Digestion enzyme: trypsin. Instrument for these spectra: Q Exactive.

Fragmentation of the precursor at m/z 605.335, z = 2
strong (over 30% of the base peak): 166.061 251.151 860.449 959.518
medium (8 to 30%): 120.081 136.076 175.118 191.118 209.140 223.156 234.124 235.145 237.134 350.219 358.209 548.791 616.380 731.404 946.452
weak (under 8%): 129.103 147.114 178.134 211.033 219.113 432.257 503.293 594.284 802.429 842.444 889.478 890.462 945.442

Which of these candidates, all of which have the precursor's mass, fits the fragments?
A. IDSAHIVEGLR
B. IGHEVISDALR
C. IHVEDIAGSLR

IHVEDIAGSLR, choice C. The b and y ion matches total 2 for A, 2 for B and 11 for C.

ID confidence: 99%
What each peak is:
- y1, 175.118
- int. HV-CO, 209.140
- a2, 223.156
- int. HV, 237.134
- b2, 251.151
- b3, 350.219
- y3-NH3, 358.209
- y4, 432.257
- y5, 503.293
- y10²⁺, 548.791
- b5, 594.284
- y6, 616.380
- y7, 731.404
- y8-H2O, 842.444
- y8, 860.449
- y9, 959.518